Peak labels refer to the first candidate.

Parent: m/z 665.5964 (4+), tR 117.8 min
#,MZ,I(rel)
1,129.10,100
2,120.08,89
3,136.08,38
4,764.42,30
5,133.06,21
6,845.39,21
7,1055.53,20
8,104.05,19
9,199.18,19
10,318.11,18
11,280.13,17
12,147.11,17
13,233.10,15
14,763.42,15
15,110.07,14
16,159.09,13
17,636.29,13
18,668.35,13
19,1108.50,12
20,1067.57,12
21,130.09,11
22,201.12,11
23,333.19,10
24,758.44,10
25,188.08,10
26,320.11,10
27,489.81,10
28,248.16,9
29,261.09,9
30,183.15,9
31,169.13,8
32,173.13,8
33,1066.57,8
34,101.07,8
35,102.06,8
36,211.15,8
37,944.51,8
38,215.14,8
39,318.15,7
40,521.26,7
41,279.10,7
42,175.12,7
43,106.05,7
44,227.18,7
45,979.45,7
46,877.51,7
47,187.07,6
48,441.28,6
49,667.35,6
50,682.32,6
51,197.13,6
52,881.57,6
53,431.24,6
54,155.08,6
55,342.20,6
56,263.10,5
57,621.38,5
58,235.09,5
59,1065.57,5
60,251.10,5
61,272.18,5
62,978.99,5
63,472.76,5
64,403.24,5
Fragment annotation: 147.11 is y1, 248.16 is y2, 521.26 is y5, 636.29 is y6, 978.99 is y17(2+), 129.10 is y1-H2O, 130.09 is y1-NH3, 102.06 is E immonium, 120.08 is F immonium, 136.08 is Y immonium
Peptide: FKDALKPVFEELYESVKN[+0.9840]GSETK, tentative
Observed mass: 2658.356 Da

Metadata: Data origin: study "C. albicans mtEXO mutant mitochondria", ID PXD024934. The sample analysed here came from Candida albicans. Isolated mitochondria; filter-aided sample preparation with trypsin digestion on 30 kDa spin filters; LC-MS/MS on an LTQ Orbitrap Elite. Recorded for this sample: material: isolated mitochondria; extract: FASP trypsin digest. enzyme=trypsin. MS/MS on LTQ Orbitrap Elite, fragmentation by HCD.